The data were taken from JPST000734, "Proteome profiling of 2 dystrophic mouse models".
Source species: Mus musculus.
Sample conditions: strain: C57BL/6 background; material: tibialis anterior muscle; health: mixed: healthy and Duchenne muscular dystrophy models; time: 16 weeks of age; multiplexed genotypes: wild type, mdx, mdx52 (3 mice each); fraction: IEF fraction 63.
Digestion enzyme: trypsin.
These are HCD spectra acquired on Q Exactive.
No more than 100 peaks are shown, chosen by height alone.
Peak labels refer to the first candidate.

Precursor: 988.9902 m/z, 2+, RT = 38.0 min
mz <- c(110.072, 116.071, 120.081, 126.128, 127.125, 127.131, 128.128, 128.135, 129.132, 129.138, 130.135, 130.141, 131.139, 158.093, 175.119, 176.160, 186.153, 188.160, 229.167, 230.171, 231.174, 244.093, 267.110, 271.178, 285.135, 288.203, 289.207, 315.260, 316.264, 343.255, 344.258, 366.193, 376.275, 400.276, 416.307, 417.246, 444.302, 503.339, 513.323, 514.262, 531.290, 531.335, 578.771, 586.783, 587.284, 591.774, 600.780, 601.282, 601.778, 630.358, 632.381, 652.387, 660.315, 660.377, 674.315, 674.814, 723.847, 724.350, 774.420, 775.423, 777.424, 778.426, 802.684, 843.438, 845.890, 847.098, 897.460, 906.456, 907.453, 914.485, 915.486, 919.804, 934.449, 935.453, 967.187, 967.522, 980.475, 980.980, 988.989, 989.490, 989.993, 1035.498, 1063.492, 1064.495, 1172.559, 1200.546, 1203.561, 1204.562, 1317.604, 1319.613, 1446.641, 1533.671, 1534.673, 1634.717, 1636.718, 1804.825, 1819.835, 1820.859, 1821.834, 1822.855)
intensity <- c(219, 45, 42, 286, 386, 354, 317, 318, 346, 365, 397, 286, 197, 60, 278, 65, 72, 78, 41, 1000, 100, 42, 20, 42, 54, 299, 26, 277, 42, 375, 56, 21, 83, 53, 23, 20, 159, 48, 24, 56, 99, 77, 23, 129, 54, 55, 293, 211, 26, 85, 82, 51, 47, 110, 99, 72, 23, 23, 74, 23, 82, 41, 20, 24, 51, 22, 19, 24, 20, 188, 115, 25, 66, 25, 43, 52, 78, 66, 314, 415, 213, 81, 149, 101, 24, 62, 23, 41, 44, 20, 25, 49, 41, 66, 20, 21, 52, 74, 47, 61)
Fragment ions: [(175.119, "y1"), (288.203, "y2"), (417.246, "y3"), (531.290, "y4"), (630.358, "y5"), (777.424, "y6"), (914.485, "y7"), (1203.561, "y9"), (1317.604, "y10"), (1446.641, "y11"), (1533.671, "y12"), (1634.717, "y13"), (343.255, "b1"), (444.302, "b2"), (531.335, "b3"), (660.377, "b4"), (774.420, "b5"), (934.449, "b6"), (1063.492, "b7"), (1200.546, "b8"), (600.780, "b8++"), (674.315, "b9++"), (723.847, "b10++"), (158.093, "y1-NH3"), (271.178, "y2-NH3"), (514.262, "y4-NH3"), (897.460, "y7-NH3"), (513.323, "b3-H2O"), (591.774, "b8-H2O++"), (315.260, "a1"), (416.307, "a2"), (503.339, "a3"), (632.381, "a4"), (906.456, "a6"), (1035.498, "a7"), (1172.559, "a8"), (980.475, "parent-NH3++"), (988.989, "parent++"), (244.093, "EN internal"), (267.110, "EH internal"), (285.135, "HF internal"), (110.072, "Imm-H"), (120.081, "Imm-F"), (230.171, "whole tag"), (126.128, "reporter ion"), (127.125, "reporter ion"), (127.131, "reporter ion"), (128.128, "reporter ion"), (128.135, "reporter ion"), (129.132, "reporter ion"), (129.138, "reporter ion"), (130.135, "reporter ion"), (130.141, "reporter ion"), (131.139, "reporter ion"), (231.174, "whole tag M+1"), (289.207, "y2 M+1"), (316.264, "a1 M+1"), (344.258, "b1 M+1"), (601.282, "b8++ M+1"), (601.778, "b8++ M+2"), (674.814, "b9++ M+1"), (724.350, "b10++ M+1"), (775.423, "b5 M+1"), (778.426, "y6 M+1"), (907.453, "a6 M+1"), (915.486, "y7 M+1"), (935.453, "b6 M+1"), (980.980, "parent-NH3++ M+1"), (989.490, "parent++ M+1"), (989.993, "parent++ M+2"), (1064.495, "b7 M+1"), (1534.673, "y12 M+1")]
Putative IDs:
1. (+229.16)-LTSENC(+57.02)EHFVNELR	very strong
Chemical formula: C81[13C]4H134N23[15N]O28S; Calculated monoisotopic mass: 1975.9625 Da; Bonds covered: 13 of 13; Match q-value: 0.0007; Protein match: Phospholipase A and acyltransferase 3 (Plaat3, Q8R3U1); Position in protein: 108-121; Neutral mass: 1975.966 Da